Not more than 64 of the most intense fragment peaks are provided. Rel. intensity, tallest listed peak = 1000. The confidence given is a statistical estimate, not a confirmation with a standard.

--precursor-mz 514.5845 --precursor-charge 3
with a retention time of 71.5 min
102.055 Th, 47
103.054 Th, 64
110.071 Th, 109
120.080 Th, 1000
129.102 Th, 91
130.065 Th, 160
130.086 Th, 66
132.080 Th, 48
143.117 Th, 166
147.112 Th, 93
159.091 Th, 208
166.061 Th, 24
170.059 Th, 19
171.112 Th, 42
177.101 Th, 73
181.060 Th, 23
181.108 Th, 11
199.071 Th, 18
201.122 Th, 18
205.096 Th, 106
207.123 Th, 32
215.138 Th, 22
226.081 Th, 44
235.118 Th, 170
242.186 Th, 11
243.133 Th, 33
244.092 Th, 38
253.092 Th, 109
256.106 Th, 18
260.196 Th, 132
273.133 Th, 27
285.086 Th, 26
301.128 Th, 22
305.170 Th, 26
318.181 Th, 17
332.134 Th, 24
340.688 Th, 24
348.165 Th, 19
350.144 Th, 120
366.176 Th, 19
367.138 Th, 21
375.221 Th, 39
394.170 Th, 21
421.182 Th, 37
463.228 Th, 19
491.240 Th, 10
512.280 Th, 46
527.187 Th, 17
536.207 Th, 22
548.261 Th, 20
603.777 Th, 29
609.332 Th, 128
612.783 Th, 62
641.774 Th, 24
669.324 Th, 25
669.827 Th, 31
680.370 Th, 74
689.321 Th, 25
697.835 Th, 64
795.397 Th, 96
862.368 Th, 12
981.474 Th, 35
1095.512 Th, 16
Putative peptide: FGIENWDAPHDLK (prob. 0.99)
Modified residues: none
Formula: C71H100N18O21
Error: +0.4 ppm
Backbone bonds with an ion: 12 of 12
Organism: Brugia malayi
Annotation:
102.055 Th, 47 E immonium
103.054 Th, 64 unknown
110.071 Th, 109 H immonium
120.080 Th, 1000 F immonium
129.102 Th, 91 y1-H2O
130.065 Th, 160 unknown
130.086 Th, 66 y1-NH3
132.080 Th, 48 unknown
143.117 Th, 166 int. GI-CO
147.112 Th, 93 y1
159.091 Th, 208 W immonium
166.061 Th, 24 unknown
170.059 Th, 19 unknown
171.112 Th, 42 int. GI
177.101 Th, 73 a2
181.060 Th, 23 unknown
181.108 Th, 11 unknown
199.071 Th, 18 unknown
201.122 Th, 18 unknown
205.096 Th, 106 b2
207.123 Th, 32 int. PH-CO
215.138 Th, 22 int. IE-CO
226.081 Th, 44 int. EN-H2O
235.118 Th, 170 int. PH
242.186 Th, 11 y2-H2O
243.133 Th, 33 int. IE
244.092 Th, 38 int. EN
253.092 Th, 109 int. HD
256.106 Th, 18 unknown
260.196 Th, 132 y2
273.133 Th, 27 int. NW-CO
285.086 Th, 26 unknown
301.128 Th, 22 int. NW
305.170 Th, 26 y5^2
318.181 Th, 17 b3
332.134 Th, 24 unknown
340.688 Th, 24 y6^2
348.165 Th, 19 unknown
350.144 Th, 120 int. PHD
366.176 Th, 19 int. HDL
367.138 Th, 21 unknown
375.221 Th, 39 y3
394.170 Th, 21 unknown
421.182 Th, 37 int. DAPH
463.228 Th, 19 int. PHDL
491.240 Th, 10 y8^2
512.280 Th, 46 y4
527.187 Th, 17 unknown
536.207 Th, 22 unknown
548.261 Th, 20 y9^2
603.777 Th, 29 y10-H2O^2
609.332 Th, 128 y5
612.783 Th, 62 y10^2
641.774 Th, 24 b11^2
669.324 Th, 25 y11^2
669.827 Th, 31 y11^2 13C
680.370 Th, 74 y6
689.321 Th, 25 unknown
697.835 Th, 64 y12^2
795.397 Th, 96 y7
862.368 Th, 12 b7
981.474 Th, 35 y8
1095.512 Th, 16 y9

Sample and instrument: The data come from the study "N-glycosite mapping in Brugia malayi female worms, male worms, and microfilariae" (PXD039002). Species: Brugia malayi. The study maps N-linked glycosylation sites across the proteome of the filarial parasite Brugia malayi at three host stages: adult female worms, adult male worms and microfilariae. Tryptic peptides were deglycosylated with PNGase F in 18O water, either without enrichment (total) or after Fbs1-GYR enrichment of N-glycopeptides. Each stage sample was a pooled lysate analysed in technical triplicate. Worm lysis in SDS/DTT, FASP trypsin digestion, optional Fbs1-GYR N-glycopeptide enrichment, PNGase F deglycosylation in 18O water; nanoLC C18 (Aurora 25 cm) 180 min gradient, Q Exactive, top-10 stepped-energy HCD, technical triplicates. Sample details: material: whole worms; time: adult female; treatment: PNGase F deglycosylation in 18O water; extract: total tryptic peptides (no enrichment). The protein sample was treated with trypsin for digestion. Instrument: Q Exactive, HCD.